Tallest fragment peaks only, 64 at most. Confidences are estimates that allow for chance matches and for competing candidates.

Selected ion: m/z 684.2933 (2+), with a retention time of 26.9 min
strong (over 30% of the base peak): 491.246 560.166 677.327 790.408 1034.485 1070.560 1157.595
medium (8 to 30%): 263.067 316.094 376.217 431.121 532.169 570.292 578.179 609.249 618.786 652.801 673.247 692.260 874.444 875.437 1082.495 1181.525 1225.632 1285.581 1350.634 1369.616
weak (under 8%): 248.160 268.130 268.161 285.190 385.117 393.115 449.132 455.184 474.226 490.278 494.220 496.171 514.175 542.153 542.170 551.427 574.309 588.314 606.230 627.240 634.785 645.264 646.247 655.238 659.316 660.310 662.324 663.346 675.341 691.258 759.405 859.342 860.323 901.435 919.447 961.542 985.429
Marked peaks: y2 at 248.160 | y3 at 376.217 | y4 at 491.246 | y5 at 677.327 | y6 at 790.408 | y7 at 919.447 | y8 at 1034.485 | y9 at 1181.525 | b4 at 449.132 | b5 at 578.179 | b6 at 691.258 | y4-NH3 at 474.226 | y5-H2O at 659.316 | y7-H2O at 901.435 | b3-H2O at 316.094 | b4-H2O at 431.121 | b5-CH4SO at 514.175 | b5-H2O at 560.166 | b6-H2O at 673.247 | int(M[Oxidation]D) at 263.067
Proposed peptide: EGM[Oxidation]DELWDQTK
P(correct): 0.99
Modified residues: oxidation on M3
Precursor error: +0.7 ppm
Bonds covered: 8 of 10
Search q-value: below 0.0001
Protein: Aspartate-semialdehyde dehydrogenase (asd, A0A0H3C356)
Residues: 164-174
Species: Caulobacter vibrioides
Order not fixed by the main ion series: E1-G2, T10-K11

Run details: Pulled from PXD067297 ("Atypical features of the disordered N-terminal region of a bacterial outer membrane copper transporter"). Organism(s): Caulobacter vibrioides NA1000. Conditions of this sample: strain: NA1000; medium: PYE. The digestion used trypsin. Acquired on timsTOF Pro.